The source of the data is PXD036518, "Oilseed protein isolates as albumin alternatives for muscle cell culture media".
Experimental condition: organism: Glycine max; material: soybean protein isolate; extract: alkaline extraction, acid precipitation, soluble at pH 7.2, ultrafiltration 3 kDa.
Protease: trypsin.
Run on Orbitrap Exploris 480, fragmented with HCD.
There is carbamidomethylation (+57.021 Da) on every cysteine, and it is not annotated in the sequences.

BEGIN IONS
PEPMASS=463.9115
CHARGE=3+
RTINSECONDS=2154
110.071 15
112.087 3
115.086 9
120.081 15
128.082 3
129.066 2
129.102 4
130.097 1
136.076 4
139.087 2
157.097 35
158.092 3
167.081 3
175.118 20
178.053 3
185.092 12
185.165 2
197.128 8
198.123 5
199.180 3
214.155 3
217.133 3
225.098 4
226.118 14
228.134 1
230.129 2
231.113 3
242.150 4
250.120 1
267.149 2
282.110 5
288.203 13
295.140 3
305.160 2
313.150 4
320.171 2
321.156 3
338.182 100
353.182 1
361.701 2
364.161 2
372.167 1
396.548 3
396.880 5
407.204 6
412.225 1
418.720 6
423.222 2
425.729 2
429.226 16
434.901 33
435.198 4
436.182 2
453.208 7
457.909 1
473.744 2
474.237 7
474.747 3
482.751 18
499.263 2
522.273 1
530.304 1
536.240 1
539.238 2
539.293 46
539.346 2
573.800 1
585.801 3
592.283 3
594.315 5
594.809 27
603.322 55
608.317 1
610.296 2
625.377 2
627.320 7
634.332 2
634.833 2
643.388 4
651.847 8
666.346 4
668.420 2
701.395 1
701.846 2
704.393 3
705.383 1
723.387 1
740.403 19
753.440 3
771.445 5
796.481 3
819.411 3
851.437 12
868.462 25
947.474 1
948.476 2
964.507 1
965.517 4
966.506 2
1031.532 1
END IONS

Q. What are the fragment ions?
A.
* 338.182 = y2
* 603.322 = y9^2
* 539.293 = y8^2
* 157.097 = a2
* 434.901 = y10^3
* 594.809 = y9-NH3^2
* 175.118 = y1
* 482.751 = y7^2
* 226.118 = PQ internal
* 185.092 = b2
* 651.847 = y10^2
* 474.237 = y7-NH3^2
* 453.208 = y3
* 418.720 = y6^2
* 198.123 = PQ-CO internal
* 594.315 = y9-H2O^2
* 136.076 = imm. Y
* 242.150 = QL internal
* 435.198 = y3-H2O
* 313.150 = b3
* 321.156 = y2-NH3
* 167.081 = b2-H2O
* 214.155 = QL-CO internal
* 592.283 = y4-NH3
* 158.092 = y1-NH3
* 819.411 = y6-NH3
* 112.087 = imm. R-NH3
* 295.140 = b3-H2O
* 305.160 = y4^2
* 499.263 = NLRD internal
* 361.701 = y5^2
* 436.182 = y3-NH3
* 473.744 = y7-H2O^2
* 948.476 = y7-NH3 iso1
* 320.171 = y2-H2O
* 228.134 = NL internal
* 457.909 = parent-H2O^3
* 947.474 = y7-NH3

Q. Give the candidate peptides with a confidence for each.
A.
1) SPQLQNLRDYR: confident, 99%